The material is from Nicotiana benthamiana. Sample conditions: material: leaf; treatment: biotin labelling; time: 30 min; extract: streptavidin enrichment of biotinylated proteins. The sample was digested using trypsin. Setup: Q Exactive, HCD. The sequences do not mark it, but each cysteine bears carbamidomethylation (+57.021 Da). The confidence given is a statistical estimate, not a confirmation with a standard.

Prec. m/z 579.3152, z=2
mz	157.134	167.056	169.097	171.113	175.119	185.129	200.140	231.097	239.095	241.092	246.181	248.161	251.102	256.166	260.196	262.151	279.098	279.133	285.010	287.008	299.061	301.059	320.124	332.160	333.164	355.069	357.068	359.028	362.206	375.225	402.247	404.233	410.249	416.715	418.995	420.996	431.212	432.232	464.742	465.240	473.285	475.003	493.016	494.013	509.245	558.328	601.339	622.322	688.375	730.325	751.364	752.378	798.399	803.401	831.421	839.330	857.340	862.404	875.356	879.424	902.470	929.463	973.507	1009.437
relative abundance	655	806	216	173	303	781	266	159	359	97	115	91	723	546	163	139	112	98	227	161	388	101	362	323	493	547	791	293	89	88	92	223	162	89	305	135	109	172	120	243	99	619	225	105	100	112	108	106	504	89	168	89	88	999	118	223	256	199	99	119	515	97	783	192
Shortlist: {"AIAVDSQAVQR": "80%", "ALAVDSQAVQR": "20%"}
I/L variants: identical fragment masses.
Observed mass: 1156.616 Da
Peak labels (first sequence):
- 157.13: a2+
- 175.12: y1+
- 185.13: b2+
- 256.17: b3+
- 402.25: y3+
- 473.29: y4+
- 601.34: y5+
- 688.38: y6+
- 803.40: y7+
- 902.47: y8+
- 973.51: y9+